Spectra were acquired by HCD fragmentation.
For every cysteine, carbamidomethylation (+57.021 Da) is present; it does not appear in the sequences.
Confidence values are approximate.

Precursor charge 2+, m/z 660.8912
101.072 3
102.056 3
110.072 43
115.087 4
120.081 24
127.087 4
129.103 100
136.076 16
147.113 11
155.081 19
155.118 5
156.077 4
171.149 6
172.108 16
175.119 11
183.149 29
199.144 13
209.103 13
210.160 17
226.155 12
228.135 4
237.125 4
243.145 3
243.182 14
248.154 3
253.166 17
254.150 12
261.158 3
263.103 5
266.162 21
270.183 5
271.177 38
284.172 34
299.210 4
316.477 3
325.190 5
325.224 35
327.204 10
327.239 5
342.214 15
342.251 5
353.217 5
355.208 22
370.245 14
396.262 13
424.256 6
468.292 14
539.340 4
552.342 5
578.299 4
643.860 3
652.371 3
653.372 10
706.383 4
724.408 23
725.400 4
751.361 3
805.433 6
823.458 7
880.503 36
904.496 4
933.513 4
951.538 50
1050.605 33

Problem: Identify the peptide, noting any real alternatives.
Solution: [Carbamyl]-KVVAGVANALAHK
How sure: 0.99
Also possible: -

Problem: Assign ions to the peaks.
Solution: 147.113 y1, 284.172 y2, 355.208 y3, 468.292 y4, 653.372 y6, 724.408 y7, 880.503 y9, 951.538 y10, 1050.605 y11, 172.108 b1, 271.177 b2, 370.245 b3, 129.103 y1-18, 266.162 y2-18, 253.166 b2-18, 254.150 b2-17, 353.217 b3-17, 424.256 b4-17, 243.182 a2, 342.251 a3, 171.149 int. VV-28, 199.144 int. VV, 209.103 int. AH, 228.135 int. VAG, 270.183 int. VVA, 327.204 int. VVAG, 110.072 H immonium

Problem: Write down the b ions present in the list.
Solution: b1, b2 and b3.